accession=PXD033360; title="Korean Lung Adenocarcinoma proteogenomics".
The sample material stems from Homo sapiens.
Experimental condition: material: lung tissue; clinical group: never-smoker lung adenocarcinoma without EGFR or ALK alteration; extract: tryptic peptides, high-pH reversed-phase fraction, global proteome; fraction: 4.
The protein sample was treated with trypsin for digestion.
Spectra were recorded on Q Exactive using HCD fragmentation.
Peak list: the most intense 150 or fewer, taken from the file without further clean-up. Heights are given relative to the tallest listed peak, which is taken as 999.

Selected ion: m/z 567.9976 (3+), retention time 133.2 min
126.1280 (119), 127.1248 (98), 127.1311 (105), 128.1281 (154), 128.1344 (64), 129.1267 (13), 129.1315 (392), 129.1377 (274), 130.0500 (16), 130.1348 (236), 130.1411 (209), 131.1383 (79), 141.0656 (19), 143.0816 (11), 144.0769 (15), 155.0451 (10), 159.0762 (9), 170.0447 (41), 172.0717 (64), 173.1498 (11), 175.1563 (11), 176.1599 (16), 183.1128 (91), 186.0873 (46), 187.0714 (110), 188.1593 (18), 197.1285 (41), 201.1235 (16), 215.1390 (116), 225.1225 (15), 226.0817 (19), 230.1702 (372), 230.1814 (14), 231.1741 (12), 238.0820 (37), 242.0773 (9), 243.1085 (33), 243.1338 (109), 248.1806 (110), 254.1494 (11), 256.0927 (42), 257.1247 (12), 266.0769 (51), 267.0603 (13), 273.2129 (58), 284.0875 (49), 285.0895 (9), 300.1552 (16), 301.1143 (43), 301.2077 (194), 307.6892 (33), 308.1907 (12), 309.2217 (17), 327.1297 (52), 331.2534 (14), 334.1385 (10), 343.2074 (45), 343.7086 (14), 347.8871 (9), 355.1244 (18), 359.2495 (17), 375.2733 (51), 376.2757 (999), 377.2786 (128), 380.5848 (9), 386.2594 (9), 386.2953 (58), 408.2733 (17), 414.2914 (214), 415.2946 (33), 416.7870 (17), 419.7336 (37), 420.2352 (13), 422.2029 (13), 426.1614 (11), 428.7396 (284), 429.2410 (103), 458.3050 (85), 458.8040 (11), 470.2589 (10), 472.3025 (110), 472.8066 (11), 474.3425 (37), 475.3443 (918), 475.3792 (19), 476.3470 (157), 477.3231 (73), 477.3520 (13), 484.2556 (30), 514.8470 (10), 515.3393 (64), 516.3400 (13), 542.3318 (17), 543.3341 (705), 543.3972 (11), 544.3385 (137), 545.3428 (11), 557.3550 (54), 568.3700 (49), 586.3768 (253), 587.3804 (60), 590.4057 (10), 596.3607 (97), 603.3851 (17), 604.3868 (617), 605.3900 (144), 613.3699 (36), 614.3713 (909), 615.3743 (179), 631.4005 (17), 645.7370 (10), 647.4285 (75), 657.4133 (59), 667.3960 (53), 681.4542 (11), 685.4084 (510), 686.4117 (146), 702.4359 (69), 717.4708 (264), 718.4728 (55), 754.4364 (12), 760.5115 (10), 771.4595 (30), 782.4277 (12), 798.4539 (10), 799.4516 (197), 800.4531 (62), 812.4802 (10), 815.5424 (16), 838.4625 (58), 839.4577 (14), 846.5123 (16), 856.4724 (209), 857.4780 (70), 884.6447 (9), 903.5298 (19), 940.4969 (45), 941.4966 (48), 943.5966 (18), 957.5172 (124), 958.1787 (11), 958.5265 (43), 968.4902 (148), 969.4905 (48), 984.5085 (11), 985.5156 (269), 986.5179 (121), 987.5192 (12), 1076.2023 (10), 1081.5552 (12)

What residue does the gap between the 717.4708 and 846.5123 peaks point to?
The peaks are 129.0415 apart, matching glutamate (E) with residue mass 129.0426.

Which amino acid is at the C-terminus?
Lysine, written K.

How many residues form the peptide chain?
12 residues.

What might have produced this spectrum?
[TMT6plex]-ALEAANGELEVK[TMT6plex] (99%)

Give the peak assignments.
tag reporter (126.13) | tag reporter (127.12) | tag reporter (127.13) | tag reporter (128.13) | tag reporter (128.13) | tag reporter (129.13) | tag reporter (129.13) | tag reporter (129.14) | tag reporter (130.13) | tag reporter (130.14) | tag reporter (131.14) | int. AA (143.08) | int. NG-CO (144.08) | int. GE-CO (159.08) | int. NG (172.07) | int. AN (186.09) | int. GE (187.07) | int. LE-CO (215.14) | int. LE-H2O (225.12) | cleaved tag (230.17) | cleaved tag isotope (231.17) | int. ANG (243.11) | int. LE (243.13) | int. AAN (257.12) | a1 (273.21) | int. GEL (300.16) | int. NGE (301.11) | b1 (301.21) | y1-NH3 (359.25) | y1 (376.28) | y1 isotope (377.28) | a2 (386.30) | b2 (414.29) | b2 isotope (415.29) | y2 (475.34) | y2 isotope (476.35) | y2 2nd isotope (477.35) | a3 (515.34) | a3 isotope (516.34) | b3 (543.33) | b3 isotope (544.34) | b3 2nd isotope (545.34) | y3-H2O (586.38) | y3-H2O isotope (587.38) | b4-H2O (596.36) | y3 (604.39) | y3 isotope (605.39) | b4 (614.37) | b4 isotope (615.37) | a5 (657.41) | b5-H2O (667.40) | b5 (685.41) | b5 isotope (686.41) | y4 (717.47) | y4 isotope (718.47) | a6 (771.46) | b6-NH3 (782.43) | b6 (799.45) | b6 isotope (800.45) | b7-H2O (838.46) | y5 (846.51) | b7 (856.47) | b7 isotope (857.48) | y6 (903.53) | a8 (957.52) | a8 isotope (958.53) | b8-NH3 (968.49) | b8-NH3 isotope (969.49) | b8 (985.52) | b8 isotope (986.52) | b8 2nd isotope (987.52)